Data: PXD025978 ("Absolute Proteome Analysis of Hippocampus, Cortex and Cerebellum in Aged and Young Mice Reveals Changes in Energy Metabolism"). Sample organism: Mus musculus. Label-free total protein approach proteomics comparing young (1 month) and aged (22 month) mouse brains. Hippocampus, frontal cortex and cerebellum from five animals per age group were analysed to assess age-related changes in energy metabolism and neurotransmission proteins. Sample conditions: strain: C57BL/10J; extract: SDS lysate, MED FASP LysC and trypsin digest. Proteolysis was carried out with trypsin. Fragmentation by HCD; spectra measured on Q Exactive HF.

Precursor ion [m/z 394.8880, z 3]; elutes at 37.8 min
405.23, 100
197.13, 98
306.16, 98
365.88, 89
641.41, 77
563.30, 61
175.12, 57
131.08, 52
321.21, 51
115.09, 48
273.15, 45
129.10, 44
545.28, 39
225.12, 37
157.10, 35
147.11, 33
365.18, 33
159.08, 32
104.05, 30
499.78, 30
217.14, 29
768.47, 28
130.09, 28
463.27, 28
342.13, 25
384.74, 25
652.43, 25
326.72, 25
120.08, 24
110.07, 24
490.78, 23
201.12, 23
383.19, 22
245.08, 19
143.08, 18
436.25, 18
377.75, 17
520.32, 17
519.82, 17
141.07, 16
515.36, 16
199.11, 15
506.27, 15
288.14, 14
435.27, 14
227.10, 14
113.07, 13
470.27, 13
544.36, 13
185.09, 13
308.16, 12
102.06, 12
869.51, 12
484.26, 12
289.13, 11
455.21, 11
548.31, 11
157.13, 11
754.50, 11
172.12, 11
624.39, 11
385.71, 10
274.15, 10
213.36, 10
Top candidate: SPEDLPLRQK
Chance of being right: 0.99
PTMs: none | Monoisotopic mass: 1181.6404 Da | Matched intensity: 30% | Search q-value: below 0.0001 | Observed mass: 1181.642 Da | Order not shown by the fragments: L7-Q9
Identified fragments:
- immonium E, 102.06
- y1-H2O, 129.10
- y1-NH3, 130.09
- y1, 147.11
- a2, 157.10
- b2, 185.09
- y5++, 321.21
- PED internal, 342.13
- y9+++, 365.88
- y6++, 377.75
- y7++, 435.27
- PEDL internal, 455.21
- y8-H2O++, 490.78
- y8++, 499.78
- y4, 544.36
- y9++, 548.31
- y5-NH3, 624.39
- y5, 641.41
- y6, 754.50